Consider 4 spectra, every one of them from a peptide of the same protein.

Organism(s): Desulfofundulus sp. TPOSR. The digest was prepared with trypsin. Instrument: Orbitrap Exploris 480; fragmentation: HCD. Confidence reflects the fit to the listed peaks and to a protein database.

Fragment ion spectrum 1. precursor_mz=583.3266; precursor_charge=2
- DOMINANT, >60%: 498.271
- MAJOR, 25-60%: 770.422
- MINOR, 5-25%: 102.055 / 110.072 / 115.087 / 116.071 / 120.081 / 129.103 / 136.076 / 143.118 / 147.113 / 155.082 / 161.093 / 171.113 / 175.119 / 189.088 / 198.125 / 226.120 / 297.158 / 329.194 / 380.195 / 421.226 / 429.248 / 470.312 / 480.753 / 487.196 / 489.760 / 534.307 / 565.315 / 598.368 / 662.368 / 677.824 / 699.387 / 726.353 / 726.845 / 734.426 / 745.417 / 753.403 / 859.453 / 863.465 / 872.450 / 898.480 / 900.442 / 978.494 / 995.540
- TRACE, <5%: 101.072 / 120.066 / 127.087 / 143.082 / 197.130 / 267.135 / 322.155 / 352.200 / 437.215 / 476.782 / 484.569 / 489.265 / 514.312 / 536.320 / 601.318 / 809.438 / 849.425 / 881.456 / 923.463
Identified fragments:
* 147.113 = y_1+ +K
* 536.320 = y_4+ +FNK
* 699.387 = y_5+ +Y
* 770.422 = y_6+ +A
* 898.480 = y_7+ +Q
* 995.540 = y_8+ +P
* 498.271 = y_8++
* 171.113 = b_2+ +AV
* 129.103 = y_1-H2O+
* 881.456 = y_7-NH3+
* 489.760 = y_8-NH3++
* 143.118 = a_2+
* 197.130 = int(VP)
* 198.125 = int(PQ-CO)
* 226.120 = int(PQ)
* 297.158 = int(PQA)
* 101.072 = immonium Q
* 120.081 = immonium F
* 136.076 = immonium Y
Proposed peptide: AVPQAYFNKK [very high, 99%]

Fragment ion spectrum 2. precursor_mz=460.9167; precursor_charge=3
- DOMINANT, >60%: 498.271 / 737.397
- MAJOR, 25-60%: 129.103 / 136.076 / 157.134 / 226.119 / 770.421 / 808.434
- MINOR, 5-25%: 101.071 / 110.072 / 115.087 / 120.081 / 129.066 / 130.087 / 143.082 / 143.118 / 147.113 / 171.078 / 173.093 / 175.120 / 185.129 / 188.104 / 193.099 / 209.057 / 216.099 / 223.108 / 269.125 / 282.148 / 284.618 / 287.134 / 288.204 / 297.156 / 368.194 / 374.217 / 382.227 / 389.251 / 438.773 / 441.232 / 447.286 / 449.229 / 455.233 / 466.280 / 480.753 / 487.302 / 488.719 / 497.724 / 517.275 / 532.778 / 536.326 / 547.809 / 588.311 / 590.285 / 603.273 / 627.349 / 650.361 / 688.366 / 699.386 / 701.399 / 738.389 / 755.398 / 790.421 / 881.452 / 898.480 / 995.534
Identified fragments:
* 147.113 = y_1+ +K
* 389.251 = y_3+ +NK
* 536.326 = y_4+ +F
* 699.386 = y_5+ +Y
* 770.421 = y_6+ +A
* 898.480 = y_7+ +Q
* 995.534 = y_8+ +P
* 498.271 = y_8++
* 547.809 = y_9++ +V
* 216.099 = b_2+ +NT
* 287.134 = b_3+ +A
* 129.103 = y_1-H2O+
* 130.087 = y_1-NH3+
* 881.452 = y_7-NH3+
* 441.232 = y_7-NH3++
* 269.125 = b_3-H2O+
* 368.194 = b_4-H2O+
* 188.104 = a_2+
* 455.233 = prec-NH3+++
* 297.156 = int(PQA)
* 101.071 = immonium Q
* 120.081 = immonium F
* 136.076 = immonium Y
Proposed peptide: NTAVPQAYFNKK [very high, 99%]

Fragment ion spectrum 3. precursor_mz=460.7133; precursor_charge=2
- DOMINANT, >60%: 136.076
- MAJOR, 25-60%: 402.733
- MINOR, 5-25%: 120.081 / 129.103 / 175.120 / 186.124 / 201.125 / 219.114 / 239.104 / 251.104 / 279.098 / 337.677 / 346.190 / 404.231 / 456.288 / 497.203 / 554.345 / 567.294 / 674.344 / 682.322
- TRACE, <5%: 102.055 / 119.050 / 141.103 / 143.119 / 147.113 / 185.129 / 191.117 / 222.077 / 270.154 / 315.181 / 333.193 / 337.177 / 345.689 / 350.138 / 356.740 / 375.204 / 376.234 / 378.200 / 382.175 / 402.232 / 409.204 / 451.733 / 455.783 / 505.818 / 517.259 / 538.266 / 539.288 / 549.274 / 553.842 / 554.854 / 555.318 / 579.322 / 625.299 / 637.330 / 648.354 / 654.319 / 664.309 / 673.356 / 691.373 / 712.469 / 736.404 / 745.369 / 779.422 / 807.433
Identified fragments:
* 239.104 = y_2+ +YG
* 186.124 = b_2+ +GK
* 333.193 = b_3+ +F
* 404.231 = b_4+ +A
* 567.294 = b_5+ +Y
* 682.322 = b_6+ +D
* 315.181 = b_3-H2O+
* 664.309 = b_6-H2O+
* 376.234 = a_4+
* 191.117 = int(FA-CO)
* 219.114 = int(FA)
* 251.104 = int(YD-CO)
* 279.098 = int(YD)
* 350.138 = int(AYD)
* 382.175 = int(FAY)
* 497.203 = int(FAYD)
* 120.081 = immonium F
* 136.076 = immonium Y
Proposed peptide: GKFAYDYG [high, 95%]

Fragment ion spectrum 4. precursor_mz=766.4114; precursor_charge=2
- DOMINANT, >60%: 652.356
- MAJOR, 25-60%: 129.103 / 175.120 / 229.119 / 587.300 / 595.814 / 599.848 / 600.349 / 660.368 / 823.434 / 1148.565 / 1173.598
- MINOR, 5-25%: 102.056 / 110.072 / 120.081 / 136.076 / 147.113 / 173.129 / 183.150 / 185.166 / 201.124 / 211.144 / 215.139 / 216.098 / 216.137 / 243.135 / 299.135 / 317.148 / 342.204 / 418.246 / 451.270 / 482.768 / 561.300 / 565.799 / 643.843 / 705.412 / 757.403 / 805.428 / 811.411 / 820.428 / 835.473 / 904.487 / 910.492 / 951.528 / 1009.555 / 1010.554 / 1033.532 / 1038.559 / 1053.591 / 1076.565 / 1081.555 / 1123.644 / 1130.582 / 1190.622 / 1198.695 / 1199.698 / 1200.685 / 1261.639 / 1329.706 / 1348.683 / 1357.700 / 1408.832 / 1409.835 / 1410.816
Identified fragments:
* 175.120 = y_1+ +R
* 451.270 = y_3+ +IY
* 418.246 = y_6++ +VRE
* 482.768 = y_7++ +E
* 1190.622 = y_9+ +PE
* 595.814 = y_9++
* 652.356 = y_10++ +I
* 229.119 = b_2+ +VE
* 342.204 = b_3+ +I
* 1081.555 = b_9+
* 1357.700 = b_11+ +IY
* 1173.598 = y_9-NH3+
* 587.300 = y_9-NH3++
* 643.843 = y_10-NH3++
* 201.124 = a_2+
* 1329.706 = a_11+
* 757.403 = prec-H2O++
* 183.150 = int(IP-CO)
* 211.144 = int(IP)
* 215.139 = int(EI-CO)
* 243.135 = int(EI)
* 102.056 = immonium E
* 136.076 = immonium Y
Proposed peptide: VEIPEEVREIYR [very high, 99%]

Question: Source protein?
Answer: Tryptophan synthase beta chain (trpB, A0A1M6HEH4, Desulfofundulus thermosubterraneus).

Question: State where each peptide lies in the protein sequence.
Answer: VEIPEEVREIYR (64-75), NTAVPQAYFNKK (114-125), AVPQAYFNKK (116-125), GKFAYDYG (303-310).

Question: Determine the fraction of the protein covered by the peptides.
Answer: 7% (32 of 454 residues).